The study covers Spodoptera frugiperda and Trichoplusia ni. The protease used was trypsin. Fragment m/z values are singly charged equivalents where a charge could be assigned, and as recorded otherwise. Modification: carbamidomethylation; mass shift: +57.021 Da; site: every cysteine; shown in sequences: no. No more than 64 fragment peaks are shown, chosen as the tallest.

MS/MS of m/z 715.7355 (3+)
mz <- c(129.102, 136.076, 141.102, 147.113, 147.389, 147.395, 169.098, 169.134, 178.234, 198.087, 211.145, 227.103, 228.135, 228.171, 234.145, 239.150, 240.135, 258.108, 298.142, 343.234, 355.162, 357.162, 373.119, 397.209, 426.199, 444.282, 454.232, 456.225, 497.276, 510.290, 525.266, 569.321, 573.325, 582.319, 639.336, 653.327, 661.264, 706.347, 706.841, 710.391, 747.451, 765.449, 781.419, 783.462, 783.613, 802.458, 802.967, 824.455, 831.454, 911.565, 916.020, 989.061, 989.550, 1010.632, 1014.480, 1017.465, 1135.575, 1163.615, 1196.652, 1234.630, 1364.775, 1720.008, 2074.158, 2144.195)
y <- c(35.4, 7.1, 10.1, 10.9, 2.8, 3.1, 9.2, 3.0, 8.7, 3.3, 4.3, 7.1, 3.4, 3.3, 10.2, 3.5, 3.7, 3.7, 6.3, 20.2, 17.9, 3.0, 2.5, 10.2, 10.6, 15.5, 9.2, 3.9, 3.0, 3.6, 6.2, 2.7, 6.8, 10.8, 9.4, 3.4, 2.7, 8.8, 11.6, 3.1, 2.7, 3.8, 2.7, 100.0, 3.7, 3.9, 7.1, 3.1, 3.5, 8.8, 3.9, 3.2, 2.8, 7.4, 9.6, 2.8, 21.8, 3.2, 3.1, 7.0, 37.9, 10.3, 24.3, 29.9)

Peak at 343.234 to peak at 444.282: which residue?
The separation is 101.048, consistent with threonine (T) at residue mass 101.048.

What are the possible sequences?
APEQVQKPAADVKPIETPVK, confident, 99%

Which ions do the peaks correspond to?
129.102: y1-H2O; 141.102: a2; 147.113: y1; 169.098: b2; 211.145: int PI; 227.103: int PE; 228.135: int QV; 228.171: y2-H2O; 240.135: int PAA; 258.108: int EQ; 298.142: b3; 343.234: y3; 355.162: int PEQ; 426.199: b4; 444.282: y4; 454.232: int PEQV; 497.276: a5; 525.266: b5; 573.325: y5; 653.327: b6; 765.449: y7-H2O; 781.419: b7; 783.462: y7; 802.458: y15-NH3++; 802.967: y15-NH3++ iso1; 911.565: y8; 916.020: y17-NH3++; 989.061: y18++; 1010.632: y9; 1135.575: b11; 1234.630: b12; 1364.775: y13; 1720.008: y16; 2074.158: y19

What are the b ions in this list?
b2, b3, b4, b5, b6, b7, b11 and b12.

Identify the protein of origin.
Translation initiation factor eIF2B subunit delta (LOC113496780, A0A7E5VUG7, Trichoplusia ni), residues 118 to 137.

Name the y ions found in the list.
y1, y3, y4, y5, y7, y8, y9, y13, y16, y18 and y19.

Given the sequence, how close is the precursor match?
Theoretical m/z 715.7353; mass error +0.3 ppm.